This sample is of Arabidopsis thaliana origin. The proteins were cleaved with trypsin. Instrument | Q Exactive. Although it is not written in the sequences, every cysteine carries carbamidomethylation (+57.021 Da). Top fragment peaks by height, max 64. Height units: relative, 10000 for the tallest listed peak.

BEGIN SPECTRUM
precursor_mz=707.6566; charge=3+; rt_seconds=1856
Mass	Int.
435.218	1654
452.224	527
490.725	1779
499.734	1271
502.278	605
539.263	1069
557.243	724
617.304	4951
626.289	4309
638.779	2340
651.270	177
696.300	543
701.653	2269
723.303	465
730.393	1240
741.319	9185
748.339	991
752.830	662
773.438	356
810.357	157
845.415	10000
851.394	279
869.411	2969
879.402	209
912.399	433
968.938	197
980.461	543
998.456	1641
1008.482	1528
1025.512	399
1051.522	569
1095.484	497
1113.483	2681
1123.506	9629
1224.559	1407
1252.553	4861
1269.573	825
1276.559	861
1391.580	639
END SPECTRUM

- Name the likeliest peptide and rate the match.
  [+27.9949]-RIGFDLDYDEKDSSYNR
How sure: 85%
Runners-up: none

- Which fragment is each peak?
  452.22 y3+, 539.26 y4+, 626.29 y5+, 741.32 y6+, 869.41 y7+, 435.22 y7++, 998.46 y8+, 499.73 y8++, 1113.48 y9+, 557.24 y9++, 1276.56 y10+, 638.78 y10++, 1391.58 y11+, 696.30 y11++, 752.83 y12++, 810.36 y13++, 912.40 y15++, 968.94 y16++, 502.28 b4+, 617.30 b5+, 730.39 b6+, 845.42 b7+, 1008.48 b8+, 1123.51 b9+, 1252.55 b10+, 748.34 b12++, 723.30 y6-H2O+, 851.39 y7-H2O+, 980.46 y8-H2O+, 490.73 y8-H2O++, 1095.48 y9-H2O+, 1224.56 a10+, 701.65 prec-H2O+++

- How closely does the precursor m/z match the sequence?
  We calculate m/z 707.6555, so the error is +1.6 ppm.

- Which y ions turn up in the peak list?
  y3, y4, y5, y6, y7, y8, y9, y10, y11, y12, y13, y15 and y16.

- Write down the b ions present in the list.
  b4, b5, b6, b7, b8, b9, b10 and b12.

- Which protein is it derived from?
  Chaperone protein ClpC1, chloroplastic (CLPC1, Q9FI56), residues 771 to 787 (not unique: other genes encoding it, 1).